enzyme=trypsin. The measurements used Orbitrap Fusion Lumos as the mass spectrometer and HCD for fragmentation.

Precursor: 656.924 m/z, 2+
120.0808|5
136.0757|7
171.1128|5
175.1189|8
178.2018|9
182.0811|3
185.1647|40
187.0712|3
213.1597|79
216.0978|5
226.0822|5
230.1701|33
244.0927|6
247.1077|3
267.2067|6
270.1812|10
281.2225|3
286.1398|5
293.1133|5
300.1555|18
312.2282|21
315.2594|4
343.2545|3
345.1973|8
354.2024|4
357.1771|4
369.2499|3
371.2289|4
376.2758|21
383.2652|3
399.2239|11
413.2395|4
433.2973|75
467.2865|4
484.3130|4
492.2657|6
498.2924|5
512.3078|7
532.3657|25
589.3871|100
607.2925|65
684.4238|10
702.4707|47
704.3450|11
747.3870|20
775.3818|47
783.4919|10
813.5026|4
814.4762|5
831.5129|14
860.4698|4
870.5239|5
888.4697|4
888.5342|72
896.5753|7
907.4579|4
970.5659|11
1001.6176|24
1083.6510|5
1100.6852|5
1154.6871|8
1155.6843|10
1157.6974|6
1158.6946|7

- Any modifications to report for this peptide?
  Reportable modification: yes; a TMT 6/10/11-plex tag on K11.

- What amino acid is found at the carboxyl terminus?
  Lysine, K.

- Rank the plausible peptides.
  - VLVIGELGVGK[+229.1629] (prob. 99%)

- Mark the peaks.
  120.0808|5 ?
136.0757|7 ?
171.1128|5 int IG
175.1189|8 ?
178.2018|9 ?
182.0811|3 ?
185.1647|40 a2
187.0712|3 int GE
213.1597|79 b2
216.0978|5 ?
226.0822|5 ?
230.1701|33 tag ion
244.0927|6 ?
247.1077|3 ?
267.2067|6 ?
270.1812|10 int VIG
281.2225|3 ?
286.1398|5 ?
293.1133|5 ?
300.1555|18 int IGE
312.2282|21 b3
315.2594|4 ?
343.2545|3 ?
345.1973|8 ?
354.2024|4 ?
357.1771|4 int GELG
369.2499|3 ?
371.2289|4 ?
376.2758|21 y1
383.2652|3 int LVIG
399.2239|11 int VIGE
413.2395|4 int IGEL
433.2973|75 y2
467.2865|4 ?
484.3130|4 ?
492.2657|6 ?
498.2924|5 ?
512.3078|7 ?
532.3657|25 y3
589.3871|100 y4
607.2925|65 ?
684.4238|10 ?
702.4707|47 y5
704.3450|11 ?
747.3870|20 ?
775.3818|47 ?
783.4919|10 ?
813.5026|4 y6-H2O
814.4762|5 ?
831.5129|14 y6
860.4698|4 ?
870.5239|5 y7-H2O
888.4697|4 ?
888.5342|72 y7
896.5753|7 ?
907.4579|4 ?
970.5659|11 ?
1001.6176|24 y8
1083.6510|5 y9-NH3
1100.6852|5 y9
1154.6871|8 ?
1155.6843|10 ?
1157.6974|6 ?
1158.6946|7 ?

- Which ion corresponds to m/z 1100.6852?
  m/z: 1100.6852 | Ion: y9 | Description: the last 9 residues (VIGELGVGK), charge 1+

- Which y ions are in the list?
  y1, y2, y3, y4, y5, y6, y7, y8 and y9.